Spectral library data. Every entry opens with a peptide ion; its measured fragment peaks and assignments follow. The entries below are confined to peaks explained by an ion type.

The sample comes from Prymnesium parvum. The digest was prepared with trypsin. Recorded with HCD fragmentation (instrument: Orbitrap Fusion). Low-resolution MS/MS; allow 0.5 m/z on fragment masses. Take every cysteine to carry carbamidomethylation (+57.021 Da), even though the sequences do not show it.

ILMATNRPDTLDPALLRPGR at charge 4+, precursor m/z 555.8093
175.16 | 0.05 y1
199.19 | 0.41 a2
227.22 | 0.19 b2
329.20 | 0.05 y3
429.27 | 0.01 b4
440.34 | 1.00 y8^2
581.37 | 0.02 y5-17
598.34 | 0.04 y5
621.83 | 0.16 y17^3
665.37 | 0.39 y18^3
694.40 | 0.02 y6-17
703.19 | 0.16 y19^3
862.50 | 0.03 y8-17
Assignment confidence: 99%